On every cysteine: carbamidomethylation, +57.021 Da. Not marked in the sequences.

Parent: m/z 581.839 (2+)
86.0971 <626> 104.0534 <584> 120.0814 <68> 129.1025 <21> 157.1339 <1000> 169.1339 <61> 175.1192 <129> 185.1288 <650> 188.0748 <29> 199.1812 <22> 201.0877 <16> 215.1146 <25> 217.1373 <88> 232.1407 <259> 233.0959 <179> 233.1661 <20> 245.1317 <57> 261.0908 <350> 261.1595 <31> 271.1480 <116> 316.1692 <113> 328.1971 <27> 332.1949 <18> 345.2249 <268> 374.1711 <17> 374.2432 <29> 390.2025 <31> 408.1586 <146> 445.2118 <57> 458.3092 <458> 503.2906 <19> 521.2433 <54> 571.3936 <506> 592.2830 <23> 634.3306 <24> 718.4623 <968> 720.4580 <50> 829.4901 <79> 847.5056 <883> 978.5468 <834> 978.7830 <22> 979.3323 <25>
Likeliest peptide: ALMEFLLLGR 0.99
Chemical formula: C54H91N13O13S
Theoretical neutral mass: 1161.6580 Da
Backbone bonds with an ion: 8 of 9
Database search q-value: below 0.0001
Measured neutral mass: 1161.663 Da
Peak annotations: {"y(1)": 175.1192, "y(2)": 232.1407, "y(3)": 345.2249, "y(4)": 458.3092, "y(5)": 571.3936, "y(6)": 718.4623, "y(7)": 847.5056, "y(8)": 978.5468, "b(2)": 185.1288, "b(3)": 316.1692, "b(4)": 445.2118, "b(5)": 592.2830, "y(2)-NH3": 215.1146, "y(3)-NH3": 328.1971, "y(7)-H2O": 829.4901, "a(2)": 157.1339, "internal-LM-CO": 217.1373, "internal-ME-CO": 233.0959, "internal-FL-CO": 233.1661, "internal-LM": 245.1317, "internal-ME": 261.0908, "internal-FL": 261.1595, "internal-FLL": 374.2432, "internal-EFL": 390.2025, "internal-MEF": 408.1586, "internal-EFLL": 503.2906, "internal-LMEF": 521.2433, "Imm-L/I": 86.0971, "Imm-M": 104.0534, "Imm-F": 120.0814}

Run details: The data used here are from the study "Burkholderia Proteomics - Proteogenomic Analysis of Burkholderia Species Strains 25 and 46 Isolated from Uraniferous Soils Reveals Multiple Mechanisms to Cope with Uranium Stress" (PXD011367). The sample was obtained from Burkholderia sp. H5.7(2011). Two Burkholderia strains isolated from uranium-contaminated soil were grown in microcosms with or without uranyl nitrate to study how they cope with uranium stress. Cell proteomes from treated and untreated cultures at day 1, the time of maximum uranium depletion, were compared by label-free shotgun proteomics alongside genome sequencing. The sample: strain: SRS-46; genome: SAMN08567954; material: cells; treatment: untreated (no uranium); dose: 0 µM uranium; time: 1 day; medium: 4 M medium with 0.04% yeast extract. Digest: trypsin. Instrument: Q Exactive.